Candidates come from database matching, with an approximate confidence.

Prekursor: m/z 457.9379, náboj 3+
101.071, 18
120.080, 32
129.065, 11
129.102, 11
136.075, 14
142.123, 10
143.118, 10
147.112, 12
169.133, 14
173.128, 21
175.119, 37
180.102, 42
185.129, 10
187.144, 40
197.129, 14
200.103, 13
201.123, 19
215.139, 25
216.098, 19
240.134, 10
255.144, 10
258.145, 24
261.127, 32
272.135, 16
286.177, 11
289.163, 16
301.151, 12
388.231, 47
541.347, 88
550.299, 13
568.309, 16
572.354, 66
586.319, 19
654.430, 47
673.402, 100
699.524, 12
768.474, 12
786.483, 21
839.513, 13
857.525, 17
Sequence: LTTAQALTLAVNR (prob. 99%)
Intensity explained: 54%
Cleavages seen: 8 of 12
Source protein: Signal recognition particle subunit SRP72 (TGME49_275802, S8GJ89)
Residues: 352-364
Organism: Toxoplasma gondii
Precursor neutral mass: 1370.792 Da
Residues the ladder does not order: L1-T2, T3-Q5, L9-A10
Peak identities: imm Q 101.071, y1 175.119, int AL 185.129, a2 187.144, b2-18 197.129, int AQ 200.103, b2 215.139, y2-17 272.135, int ALT 286.177, y2 289.163, int TAQ 301.151, y3 388.231, b6-18 568.309, y5 572.354, b6 586.319, y6 673.402, y7-18 768.474, y7 786.483, y8-18 839.513, y8 857.525

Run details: Sample: Toxoplasma gondii ME49. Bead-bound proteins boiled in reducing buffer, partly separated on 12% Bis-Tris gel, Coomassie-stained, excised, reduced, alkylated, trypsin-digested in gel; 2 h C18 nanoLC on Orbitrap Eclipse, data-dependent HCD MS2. Experimental condition: strain: ME49; extract: in-gel tryptic digest. Peptides were produced with trypsin as the protease. MS instrument: Orbitrap Eclipse.